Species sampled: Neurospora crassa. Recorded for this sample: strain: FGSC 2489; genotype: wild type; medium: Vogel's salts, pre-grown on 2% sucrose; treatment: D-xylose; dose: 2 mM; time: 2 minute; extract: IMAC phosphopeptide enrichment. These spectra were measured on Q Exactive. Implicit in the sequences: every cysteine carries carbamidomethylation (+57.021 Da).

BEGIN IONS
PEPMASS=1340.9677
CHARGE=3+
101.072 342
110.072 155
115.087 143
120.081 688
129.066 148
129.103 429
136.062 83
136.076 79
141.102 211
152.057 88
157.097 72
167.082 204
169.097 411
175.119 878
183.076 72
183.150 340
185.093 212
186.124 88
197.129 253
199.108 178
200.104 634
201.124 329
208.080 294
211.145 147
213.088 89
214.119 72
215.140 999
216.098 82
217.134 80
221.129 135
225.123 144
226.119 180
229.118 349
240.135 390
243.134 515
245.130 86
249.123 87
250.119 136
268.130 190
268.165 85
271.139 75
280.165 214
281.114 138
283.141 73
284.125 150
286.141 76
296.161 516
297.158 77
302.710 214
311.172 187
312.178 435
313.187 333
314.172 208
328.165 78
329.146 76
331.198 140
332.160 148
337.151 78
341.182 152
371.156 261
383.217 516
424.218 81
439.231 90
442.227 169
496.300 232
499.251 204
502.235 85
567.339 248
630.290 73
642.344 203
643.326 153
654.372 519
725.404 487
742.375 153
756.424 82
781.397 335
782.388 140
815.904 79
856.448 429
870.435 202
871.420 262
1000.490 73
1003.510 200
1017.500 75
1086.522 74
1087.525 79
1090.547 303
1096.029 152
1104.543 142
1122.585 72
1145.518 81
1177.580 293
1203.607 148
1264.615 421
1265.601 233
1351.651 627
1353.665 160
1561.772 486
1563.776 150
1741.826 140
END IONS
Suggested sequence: no confident match
Neutral mass: 4019.881 Da